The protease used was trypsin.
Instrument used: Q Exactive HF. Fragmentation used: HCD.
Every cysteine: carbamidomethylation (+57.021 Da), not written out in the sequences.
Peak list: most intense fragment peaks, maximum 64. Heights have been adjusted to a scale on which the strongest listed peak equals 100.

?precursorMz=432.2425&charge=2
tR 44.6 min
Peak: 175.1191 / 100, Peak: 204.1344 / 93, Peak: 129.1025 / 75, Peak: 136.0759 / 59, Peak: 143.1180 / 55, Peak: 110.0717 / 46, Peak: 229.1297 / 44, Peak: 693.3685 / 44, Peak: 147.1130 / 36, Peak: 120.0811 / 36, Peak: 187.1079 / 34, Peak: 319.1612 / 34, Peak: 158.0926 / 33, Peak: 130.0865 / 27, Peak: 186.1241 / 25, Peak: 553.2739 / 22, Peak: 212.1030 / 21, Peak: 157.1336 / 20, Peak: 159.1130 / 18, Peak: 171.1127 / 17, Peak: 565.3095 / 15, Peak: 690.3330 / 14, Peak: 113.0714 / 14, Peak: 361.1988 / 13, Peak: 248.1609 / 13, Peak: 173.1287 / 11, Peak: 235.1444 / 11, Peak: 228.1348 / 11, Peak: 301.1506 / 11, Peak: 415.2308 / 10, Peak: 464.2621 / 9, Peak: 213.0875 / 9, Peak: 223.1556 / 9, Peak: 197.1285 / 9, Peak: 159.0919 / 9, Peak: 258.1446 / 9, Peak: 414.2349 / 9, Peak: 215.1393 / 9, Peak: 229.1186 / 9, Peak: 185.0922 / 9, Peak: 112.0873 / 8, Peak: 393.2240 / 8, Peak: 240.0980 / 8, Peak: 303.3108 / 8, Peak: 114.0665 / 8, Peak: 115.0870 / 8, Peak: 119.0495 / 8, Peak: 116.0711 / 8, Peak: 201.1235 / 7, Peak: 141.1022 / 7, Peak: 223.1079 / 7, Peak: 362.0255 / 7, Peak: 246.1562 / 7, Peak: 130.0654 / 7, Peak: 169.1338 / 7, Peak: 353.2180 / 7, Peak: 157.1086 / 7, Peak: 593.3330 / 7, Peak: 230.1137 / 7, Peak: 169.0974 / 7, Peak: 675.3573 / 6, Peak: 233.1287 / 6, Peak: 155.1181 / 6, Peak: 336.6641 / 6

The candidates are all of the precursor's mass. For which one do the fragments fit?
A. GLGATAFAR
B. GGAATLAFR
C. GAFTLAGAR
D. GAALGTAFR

Answer: A, GLGATAFAR.

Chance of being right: 0.99
Peak annotations:
112.0873  immonium R-NH3
120.0811  immonium F
143.1180  a2+
157.1086  y1-H2O+
158.0926  y1-NH3+
171.1127  b2+
175.1191  y1+
212.1030  internal GAT-H2O
228.1348  b3+
229.1297  y2-NH3+
230.1137  internal GAT
246.1562  y2+
301.1506  internal GATA
393.2240  y3+
464.2621  y4+
565.3095  y5+
675.3573  y7-H2O+
693.3685  y7+